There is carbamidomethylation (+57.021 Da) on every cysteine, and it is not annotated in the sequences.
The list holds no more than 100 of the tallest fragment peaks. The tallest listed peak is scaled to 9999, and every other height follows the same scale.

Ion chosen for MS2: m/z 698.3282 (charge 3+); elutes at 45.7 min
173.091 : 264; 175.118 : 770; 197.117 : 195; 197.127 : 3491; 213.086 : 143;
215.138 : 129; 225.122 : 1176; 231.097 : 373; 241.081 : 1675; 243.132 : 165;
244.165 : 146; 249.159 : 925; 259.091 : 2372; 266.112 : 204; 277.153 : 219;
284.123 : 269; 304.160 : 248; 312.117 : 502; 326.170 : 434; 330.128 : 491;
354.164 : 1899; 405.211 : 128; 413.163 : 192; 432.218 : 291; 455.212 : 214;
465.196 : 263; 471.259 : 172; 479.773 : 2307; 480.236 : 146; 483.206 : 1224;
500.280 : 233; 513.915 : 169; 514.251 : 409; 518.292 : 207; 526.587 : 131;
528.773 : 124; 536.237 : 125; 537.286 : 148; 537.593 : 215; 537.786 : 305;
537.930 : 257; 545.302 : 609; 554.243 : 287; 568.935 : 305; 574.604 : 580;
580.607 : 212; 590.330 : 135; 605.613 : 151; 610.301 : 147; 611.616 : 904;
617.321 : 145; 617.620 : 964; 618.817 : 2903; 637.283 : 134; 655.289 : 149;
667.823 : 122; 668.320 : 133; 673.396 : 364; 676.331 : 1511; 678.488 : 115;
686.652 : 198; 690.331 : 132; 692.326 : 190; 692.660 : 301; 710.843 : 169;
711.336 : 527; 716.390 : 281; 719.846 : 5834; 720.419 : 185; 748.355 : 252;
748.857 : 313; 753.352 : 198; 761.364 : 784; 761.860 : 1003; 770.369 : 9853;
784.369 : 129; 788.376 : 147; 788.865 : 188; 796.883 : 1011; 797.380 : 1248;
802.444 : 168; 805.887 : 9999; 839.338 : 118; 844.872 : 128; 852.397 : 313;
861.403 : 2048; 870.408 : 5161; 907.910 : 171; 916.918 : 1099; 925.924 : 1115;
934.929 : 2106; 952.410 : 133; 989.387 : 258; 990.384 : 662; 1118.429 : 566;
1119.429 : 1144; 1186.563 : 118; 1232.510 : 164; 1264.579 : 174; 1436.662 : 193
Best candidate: [-17.0265]-QIEEATSDYDREKLQER, probability 0.99
Molecular formula: C87H137N25O35
Monoisotopic mass: 2091.9709 Da
Error: -3.9 ppm
Bonds covered: 15 of 16
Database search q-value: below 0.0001
Stretches of unproven order: Q1-I2
Fragment ions: 805.887: y13++; 770.369: y12++; 719.846: y11++; 870.408: y14++; 197.127: a2+; 618.817: y9++; 259.091: int(EE); 479.773: y7++; 934.929: y15++; 861.403: y14-H2O++; 354.164: b3+; 241.081: int(EE-H2O); 676.331: y10++; 797.380: y13-NH3++; 483.206: b4+; 225.122: b2+; 925.924: y15-H2O++; 796.883: y13-H2O++; 761.860: y12-NH3++; 761.364: y12-H2O++; 175.118: y1+; 545.302: y4+; 711.336: y11-NH3++; 312.117: int(EEA-H2O); 330.128: int(EEA); 326.170: a3+; 231.097: int(EE-CO); 673.396: y5+; 692.660: precursor-H2O+++ isotope; 432.218: y3+; 554.243: b5+; 173.091: int(AT); 465.196: b4-H2O+; 304.160: y2+; 455.212: a4+; 580.607: y14+++; 692.326: precursor-H2O+++; 471.259: y7-NH3++; 710.843: y11-H2O++; 802.444: y6+; 243.132: int(IE); 655.289: b6+; 537.286: y8++; 610.301: y9-NH3++; 637.283: b6-H2O+; 668.320: y10-NH3++ isotope; 215.138: int(IE-CO); 536.237: b5-H2O+; 528.773: y8-NH3++; 667.823: y10-NH3++; 839.338: b8-H2O+

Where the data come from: Proteins were proteolysed with trypsin. These are HCD spectra acquired on Orbitrap Fusion Lumos.